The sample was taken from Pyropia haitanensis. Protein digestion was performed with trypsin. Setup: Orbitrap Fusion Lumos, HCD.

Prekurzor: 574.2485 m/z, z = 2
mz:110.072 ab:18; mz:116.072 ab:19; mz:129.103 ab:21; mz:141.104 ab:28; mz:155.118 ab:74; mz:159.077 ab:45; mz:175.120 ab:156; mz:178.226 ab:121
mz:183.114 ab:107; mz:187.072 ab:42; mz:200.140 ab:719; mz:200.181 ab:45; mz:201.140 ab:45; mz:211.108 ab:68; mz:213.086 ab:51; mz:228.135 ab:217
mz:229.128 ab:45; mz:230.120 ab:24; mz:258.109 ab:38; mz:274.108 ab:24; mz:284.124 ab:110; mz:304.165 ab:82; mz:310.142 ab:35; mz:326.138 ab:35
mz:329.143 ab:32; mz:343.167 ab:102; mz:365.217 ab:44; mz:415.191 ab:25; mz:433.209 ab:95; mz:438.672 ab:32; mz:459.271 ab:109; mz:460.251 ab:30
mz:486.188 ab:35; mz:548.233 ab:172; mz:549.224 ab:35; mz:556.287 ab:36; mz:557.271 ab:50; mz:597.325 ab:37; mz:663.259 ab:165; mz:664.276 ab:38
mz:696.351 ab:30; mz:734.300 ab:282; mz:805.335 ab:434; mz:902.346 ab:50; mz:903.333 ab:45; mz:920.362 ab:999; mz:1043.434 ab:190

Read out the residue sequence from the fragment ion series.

With m/z 574.2485 and charge 2+, the precursor has a neutral mass of 1146.482 Da.

y series, C-terminal residue first, counted from water plus a proton (19.018):
y1 175.120: +156.102 = R
y2 304.165: +129.045 = E
y3 433.209: +129.044 = E
y4 548.233: +115.024 = D
y5 663.259: +115.026 = D
y6 734.300: +71.041 = A
y7 805.335: +71.035 = A
y8 920.362: +115.027 = D
Last y ion to whole peptide (MH+): 227.13 = a gap, perhaps A + R, or L/I + N, or Q + V

For the b series, read from the N-terminus and start from a proton (1.007):
b2 228.135: +227.128 = a gap, perhaps A + R, or L/I + N, or Q + V
b3 343.167: +115.032 = D

So far the sequence reads (227.128 Da)DAADDEER, with masses in place of the unread parts.

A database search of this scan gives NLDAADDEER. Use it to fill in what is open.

NL weighs 227.127, for the gap of 227.128.
Peptide mass: 1146.479 Da (calculated).

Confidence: very high
Interpreted peaks: [(175.120, "y1"), (304.165, "y2"), (433.209, "y3"), (548.233, "y4"), (663.259, "y5"), (734.300, "y6"), (805.335, "y7"), (920.362, "y8"), (228.135, "b2"), (343.167, "b3"), (415.191, "y3-18"), (902.346, "y8-18"), (903.333, "y8-17"), (211.108, "b2-17"), (326.138, "b3-17"), (200.140, "a2"), (159.077, "int(DA-28)"), (187.072, "int(DA)"), (258.109, "int(DAA)")]